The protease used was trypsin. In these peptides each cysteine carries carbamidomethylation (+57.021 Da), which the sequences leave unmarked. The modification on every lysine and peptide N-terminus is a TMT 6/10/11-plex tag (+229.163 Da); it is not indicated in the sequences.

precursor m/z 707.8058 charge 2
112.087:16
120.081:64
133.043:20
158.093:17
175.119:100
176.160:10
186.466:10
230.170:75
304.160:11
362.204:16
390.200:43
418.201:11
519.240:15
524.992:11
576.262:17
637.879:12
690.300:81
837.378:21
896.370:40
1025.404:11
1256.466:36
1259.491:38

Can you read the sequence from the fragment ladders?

With a charge of 2+, the precursor at m/z 707.8058 amounts to 1413.597 Da as a neutral molecule.

y-ion ladder, read starting at the C-terminus, from H2O plus a proton (19.018):
y1 175.119: +156.101 = R
y2 304.160: +129.041 = E
y3 418.201: +114.041 = N
y 896.370: +478.169 = an unresolved gap
y 1025.404: +129.034 = E
From: last y ion; to: whole peptide (MH+); difference: 389.20 = C(+57.02) with the terminal +229.16

b series, read from the N-terminus, beginning at a proton (1.007):
b1 390.200: +389.193 = C(+57.02) with the terminal +229.16
b2 519.240: +129.040 = E
b3 576.262: +57.022 = G
b4 690.300: +114.038 = N
b5 837.378: +147.078 = F

From b 837.378, y 418.201 and the neutral mass: 160.03 = C(+57.02)

This spectrum was matched to CEGNFCNER, which has a computed mass of 1413.597 Da.

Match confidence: high
Peak labels:
175.119 → y1
304.160 → y2
418.201 → y3
896.370 → y7
1025.404 → y8
390.200 → b1
519.240 → b2
576.262 → b3
690.300 → b4
837.378 → b5
158.093 → y1-NH3
362.204 → a1
112.087 → imm. R-NH3
120.081 → imm. F
133.043 → imm. C(cam)
230.170 → whole tag